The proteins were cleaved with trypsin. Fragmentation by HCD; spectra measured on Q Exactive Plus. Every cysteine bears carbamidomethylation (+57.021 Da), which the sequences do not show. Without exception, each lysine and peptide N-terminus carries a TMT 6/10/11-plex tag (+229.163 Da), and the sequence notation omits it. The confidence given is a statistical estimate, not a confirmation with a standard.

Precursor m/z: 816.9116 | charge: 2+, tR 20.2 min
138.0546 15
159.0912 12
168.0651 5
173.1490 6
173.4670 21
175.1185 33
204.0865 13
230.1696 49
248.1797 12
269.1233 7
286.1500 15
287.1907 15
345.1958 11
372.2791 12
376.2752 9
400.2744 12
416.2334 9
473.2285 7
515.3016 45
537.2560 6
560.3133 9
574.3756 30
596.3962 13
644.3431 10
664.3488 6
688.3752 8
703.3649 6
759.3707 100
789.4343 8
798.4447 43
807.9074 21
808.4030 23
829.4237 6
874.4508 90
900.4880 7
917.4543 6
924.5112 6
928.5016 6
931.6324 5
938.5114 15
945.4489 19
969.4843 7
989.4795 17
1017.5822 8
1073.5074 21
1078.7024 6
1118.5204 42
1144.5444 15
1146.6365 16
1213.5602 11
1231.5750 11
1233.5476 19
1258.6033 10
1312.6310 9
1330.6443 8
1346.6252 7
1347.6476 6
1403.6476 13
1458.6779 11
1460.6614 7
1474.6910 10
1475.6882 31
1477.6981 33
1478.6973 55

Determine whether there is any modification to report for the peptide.
Negative.

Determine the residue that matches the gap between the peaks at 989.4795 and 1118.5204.
The spacing of 129.0409 matches glutamate (E), whose residue mass is 129.0426.

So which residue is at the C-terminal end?
R, arginine.

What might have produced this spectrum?
GIDEDWQASVQR, 99%

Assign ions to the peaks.
- b5+, 759.3707
- y7+, 874.4508
- whole tag, 230.1696
- b3+, 515.3016
- y9+, 1118.5204
- y1+, 175.1185
- p-NH3++, 808.4030
- b7+, 1073.5074
- p-H2O++, 807.9074
- y10+, 1233.5476
- b6+, 945.4489
- y8+, 989.4795
- y2-NH3+, 286.1500
- b8+, 1144.5444
- b1+, 287.1907
- immonium W, 159.0912
- a2+, 372.2791
- b2+, 400.2744
- b9+, 1231.5750
- b9-H2O+, 1213.5602
- b4+, 644.3431
- y5+, 560.3133
- b10-H2O+, 1312.6310
- y6+, 688.3752
- b10+, 1330.6443
- y11+, 1346.6252
- a6+, 917.4543

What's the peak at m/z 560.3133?
At m/z 560.3133: y5+, corresponding to the last 5 residues (ASVQR), charge 1+.

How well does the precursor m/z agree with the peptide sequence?
The calculated m/z equals 816.9126; accordingly, the error equals -1.2 ppm.